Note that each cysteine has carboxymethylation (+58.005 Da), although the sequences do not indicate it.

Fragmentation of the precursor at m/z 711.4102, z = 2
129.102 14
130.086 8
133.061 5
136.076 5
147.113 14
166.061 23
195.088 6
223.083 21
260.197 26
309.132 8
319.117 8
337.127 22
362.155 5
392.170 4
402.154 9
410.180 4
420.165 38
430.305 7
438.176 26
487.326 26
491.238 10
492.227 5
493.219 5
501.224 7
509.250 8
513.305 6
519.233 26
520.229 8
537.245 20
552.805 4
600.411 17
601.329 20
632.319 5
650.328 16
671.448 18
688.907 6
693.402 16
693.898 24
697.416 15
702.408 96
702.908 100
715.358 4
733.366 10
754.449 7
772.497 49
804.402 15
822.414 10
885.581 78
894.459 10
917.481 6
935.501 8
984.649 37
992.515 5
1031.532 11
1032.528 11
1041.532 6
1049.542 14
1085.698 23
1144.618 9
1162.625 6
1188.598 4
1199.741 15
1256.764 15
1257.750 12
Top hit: [Formyl]-HGNTVLTALGGILK - 90%
Mods: formylation on the N-terminus; Calculated monoisotopic mass: 1420.8038 Da; Precursor error: +1.4 ppm; Bond coverage: 13 of 13; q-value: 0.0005
Explained peaks:
129.102 14 y1-H2O
130.086 8 y1-NH3
133.061 5 unassigned
136.076 5 unassigned
147.113 14 y1
166.061 23 b1
195.088 6 a2
223.083 21 b2
260.197 26 y2
309.132 8 a3
319.117 8 b3-H2O
337.127 22 b3
362.155 5 unassigned
392.170 4 unassigned
402.154 9 unassigned
410.180 4 a4
420.165 38 b4-H2O
430.305 7 y4
438.176 26 b4
487.326 26 y5
491.238 10 unassigned
492.227 5 unassigned
493.219 5 unassigned
501.224 7 unassigned
509.250 8 a5
513.305 6 unassigned
519.233 26 b5-H2O
520.229 8 unassigned
537.245 20 b5
552.805 4 unassigned
600.411 17 y6
601.329 20 unassigned
632.319 5 b6-H2O
650.328 16 b6
671.448 18 y7
688.907 6 unassigned
693.402 16 unassigned
693.898 24 unassigned
697.416 15 unassigned
702.408 96 prec-H2O^2+
702.908 100 prec-H2O^2+ iso1
715.358 4 unassigned
733.366 10 b7-H2O
754.449 7 unassigned
772.497 49 y8
804.402 15 b8-H2O
822.414 10 b8
885.581 78 y9
894.459 10 unassigned
917.481 6 b9-H2O
935.501 8 b9
984.649 37 y10
992.515 5 b10
1031.532 11 b11-H2O
1032.528 11 b11-H2O iso1
1041.532 6 unassigned
1049.542 14 b11
1085.698 23 y11
1144.618 9 b12-H2O
1162.625 6 b12
1188.598 4 unassigned
1199.741 15 y12
1256.764 15 y13
1257.750 12 unassigned

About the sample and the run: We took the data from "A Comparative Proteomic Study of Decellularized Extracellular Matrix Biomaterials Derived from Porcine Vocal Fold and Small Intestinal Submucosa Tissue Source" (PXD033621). Derived from Sus scrofa. Cleavage enzyme: trypsin. Instrument = Orbitrap Fusion.